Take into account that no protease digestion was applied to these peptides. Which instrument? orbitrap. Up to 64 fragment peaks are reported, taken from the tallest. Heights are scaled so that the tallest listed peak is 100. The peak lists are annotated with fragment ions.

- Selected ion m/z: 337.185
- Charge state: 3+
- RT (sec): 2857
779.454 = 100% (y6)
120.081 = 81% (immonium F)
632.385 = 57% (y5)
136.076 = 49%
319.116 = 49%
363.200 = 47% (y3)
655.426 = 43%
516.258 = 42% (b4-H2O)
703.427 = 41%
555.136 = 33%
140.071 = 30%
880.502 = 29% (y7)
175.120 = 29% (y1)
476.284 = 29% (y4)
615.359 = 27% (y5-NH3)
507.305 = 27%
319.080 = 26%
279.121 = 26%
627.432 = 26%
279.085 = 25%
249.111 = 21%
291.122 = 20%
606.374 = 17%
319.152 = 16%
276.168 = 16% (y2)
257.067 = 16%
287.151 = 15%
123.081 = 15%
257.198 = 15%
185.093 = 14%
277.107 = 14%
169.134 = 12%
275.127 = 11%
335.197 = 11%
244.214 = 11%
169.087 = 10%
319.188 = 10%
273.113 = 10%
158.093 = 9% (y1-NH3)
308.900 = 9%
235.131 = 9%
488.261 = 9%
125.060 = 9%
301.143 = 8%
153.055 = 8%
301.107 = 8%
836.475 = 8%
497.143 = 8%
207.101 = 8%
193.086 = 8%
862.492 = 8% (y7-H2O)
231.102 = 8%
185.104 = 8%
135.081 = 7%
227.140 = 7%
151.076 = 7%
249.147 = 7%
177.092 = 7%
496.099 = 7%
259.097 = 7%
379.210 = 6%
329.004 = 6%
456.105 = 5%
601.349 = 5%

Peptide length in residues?
8 residues long.

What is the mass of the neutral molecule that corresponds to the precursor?
Using (m/z − 1.00728) × 3, the mass is 1008.533 Da.

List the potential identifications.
{"ETFRISTR": 0.99}

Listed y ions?
y1, y2, y3, y4, y5, y6 and y7.

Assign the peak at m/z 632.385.
m/z 632.385: y5, the last 5 residues (RISTR), charge 1+.